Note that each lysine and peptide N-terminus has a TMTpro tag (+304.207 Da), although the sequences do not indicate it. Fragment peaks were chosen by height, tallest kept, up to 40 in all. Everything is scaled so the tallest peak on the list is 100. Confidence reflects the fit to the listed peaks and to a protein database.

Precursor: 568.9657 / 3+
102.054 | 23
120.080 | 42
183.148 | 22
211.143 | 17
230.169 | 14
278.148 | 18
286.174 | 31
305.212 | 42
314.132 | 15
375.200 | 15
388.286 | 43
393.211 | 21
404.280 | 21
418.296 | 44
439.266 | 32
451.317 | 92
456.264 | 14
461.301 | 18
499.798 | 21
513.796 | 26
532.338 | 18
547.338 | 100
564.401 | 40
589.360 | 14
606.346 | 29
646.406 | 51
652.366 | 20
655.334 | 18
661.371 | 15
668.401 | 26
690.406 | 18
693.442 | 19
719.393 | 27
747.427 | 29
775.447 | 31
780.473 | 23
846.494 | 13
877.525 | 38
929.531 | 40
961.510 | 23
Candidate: VQGTGVT[Phospho]PPPTPLG
Confidence: fairly high
PTMs: phosphorylation on T7
Chemical formula: C67[13C]7H123N16[15N]2O25P
Theoretical neutral mass: 1703.8820 Da
Error: -3.9 ppm
Bond coverage: 7 of 13
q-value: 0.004
Cleavage: one end was not made by the enzyme
Marked peaks: 286.174 = y3, 305.212 = intact tag, 404.280 = b1, 532.338 = b2, 589.360 = b3, 690.406 = b4, 747.427 = b5, 846.494 = b6, 929.531 = b7-98

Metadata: Sample conditions: fraction: 7. Digestion protease: trypsin. For these spectra the fragmentation method was HCD.